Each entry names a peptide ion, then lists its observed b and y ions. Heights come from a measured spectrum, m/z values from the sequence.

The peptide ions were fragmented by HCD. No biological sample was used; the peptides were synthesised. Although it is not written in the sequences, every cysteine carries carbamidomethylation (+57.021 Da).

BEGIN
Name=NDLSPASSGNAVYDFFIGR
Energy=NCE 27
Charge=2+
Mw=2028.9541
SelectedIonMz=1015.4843
#M/Z,Abund,assignment
175.119,6,y1
230.077,19,b2
232.140,13,y2
343.161,33,b3
345.224,8,y3
430.193,29,b4
492.293,8,y4
598.283,4,b6
639.361,10,y5
754.388,13,y6
772.347,4,b8
800.891,100,y15++
844.407,24,y16++
917.452,31,y7
1014.449,4,b11
1016.520,17,y8
1087.557,10,y9
1201.600,8,y10
1258.621,21,y11
1345.654,21,y12
1432.686,23,y13
1503.723,5,y14
1600.775,74,y15
1687.807,10,y16
END

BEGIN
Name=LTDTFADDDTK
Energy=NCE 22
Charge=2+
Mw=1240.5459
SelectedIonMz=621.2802
#M/Z,Abund,assignment
147.113,2,y1
215.139,50,b2
248.160,11,y2
330.166,11,b3
363.187,2,y3
431.214,18,b4
456.701,1,y8++
478.214,5,y4
514.214,3,y9++
564.738,11,y10++
578.282,11,b5
593.241,14,y5
649.319,4,b6
664.278,51,y6
764.346,1,b7
811.347,41,y7
879.373,1,b8
912.395,28,y8
994.400,5,b9
1027.422,100,y9
1128.469,26,y10
END

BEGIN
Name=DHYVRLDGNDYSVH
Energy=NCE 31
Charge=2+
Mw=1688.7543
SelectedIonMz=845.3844
#M/Z,Abund,assignment
156.077,100,y1
253.093,11,b2
255.145,16,y2
342.177,11,y3
416.156,5,b3
505.241,9,y4
515.225,2,b4
593.268,15,b10++
674.799,6,b11++
718.315,12,b12++
719.341,3,y12++
784.410,3,b6
787.871,26,y13++
791.332,6,y7
899.437,12,b7
906.359,2,y8
1070.501,5,b9
1185.528,17,b10
1274.612,2,y11
1348.592,4,b11
1435.624,8,b12
1437.676,2,y12
1534.692,22,b13
END

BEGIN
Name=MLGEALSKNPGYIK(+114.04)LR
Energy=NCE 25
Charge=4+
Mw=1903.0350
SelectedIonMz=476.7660
#M/Z,Abund,assignment
175.119,10,y1
245.132,27,b2
265.674,4,y3++
288.203,34,y2
322.216,31,y4++
403.748,10,y5++
415.726,2,b8++
431.196,5,b4
468.277,3,y11+++
472.747,19,b9++
480.785,25,y7++
491.956,4,y12+++
502.233,6,b5
530.341,100,y3
534.970,3,y13+++
537.806,4,y8++
549.784,15,b11++
553.977,22,y14+++
591.672,19,y15+++
601.854,11,y9++
615.317,9,b6
631.316,11,b12++
643.425,59,y4
645.370,52,y10++
701.912,36,y11++
737.430,37,y12++
801.952,8,y13++
806.488,27,y5
830.444,19,b8
863.510,6,y6
944.487,4,b9
960.562,12,y7
1074.605,4,y8
1098.561,10,b11
END

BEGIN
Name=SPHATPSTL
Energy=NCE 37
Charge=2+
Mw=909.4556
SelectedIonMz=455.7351
#M/Z,Abund,assignment
132.102,100,y1
185.092,16,b2
233.150,50,y2
247.622,5,b5++
296.148,4,b6++
322.151,41,b3
393.188,42,b4
417.234,3,y4
494.236,78,b5
591.289,3,b6
678.321,7,b7
779.368,2,b8
END

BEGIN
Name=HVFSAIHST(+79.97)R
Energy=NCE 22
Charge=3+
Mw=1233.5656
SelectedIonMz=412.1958
#M/Z,Abund,assignment
175.119,21,y1
237.135,80,b2
290.616,45,y4++
347.158,5,y5++
384.203,11,b3
396.711,53,b7++
426.192,6,y7++
440.227,9,b8++
443.165,24,y3
471.235,13,b4
499.726,51,y8++
542.272,100,b5
549.261,23,y9++
580.224,58,y4
655.356,66,b6
693.308,9,y5
851.377,7,y7
END

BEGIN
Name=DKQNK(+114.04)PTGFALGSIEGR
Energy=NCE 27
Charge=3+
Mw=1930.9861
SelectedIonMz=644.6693
#M/Z,Abund,assignment
175.119,1,y1
232.140,6,y2
244.129,6,b2
361.183,6,y3
364.688,2,b5++
366.206,3,y7++
372.188,5,b3
463.738,2,b7++
474.267,7,y4
475.259,2,y9++
486.231,5,b4
492.249,2,b8++
561.299,19,y5
565.783,11,b9++
601.302,29,b10++
602.820,17,y12++
618.321,100,y6
657.844,12,b11++
686.354,4,b12++
723.889,6,y13++
728.369,18,b5
731.405,51,y7
780.910,2,y14++
802.442,33,y8
844.939,2,y15++
926.469,4,b7
949.510,7,y9
983.490,5,b8
1006.532,12,y10
1107.579,4,y11
1130.559,4,b9
1201.596,5,b10
1204.632,5,y12
END

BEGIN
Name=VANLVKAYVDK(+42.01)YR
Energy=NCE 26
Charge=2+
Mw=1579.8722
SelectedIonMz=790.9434
#M/Z,Abund,assignment
171.113,2,b2
175.119,4,y1
285.156,34,b3
338.182,4,y2
398.240,50,b4
497.308,28,b5
508.288,23,y3
542.793,13,y8++
592.327,9,y9++
623.315,12,y4
625.403,2,b6
648.869,7,y10++
696.440,20,b7
705.891,29,y11++
722.383,17,y5
741.409,17,y12++
859.504,7,b8
885.446,46,y6
956.484,81,y7
958.572,5,b9
1073.599,13,b10
1084.579,100,y8
1183.647,40,y9
1296.731,4,y10
END

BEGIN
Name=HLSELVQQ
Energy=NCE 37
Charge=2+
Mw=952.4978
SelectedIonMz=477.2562
#M/Z,Abund,assignment
147.076,87,y1
251.150,100,b2
338.182,24,b3
467.225,82,b4
580.309,97,b5
679.377,26,b6
END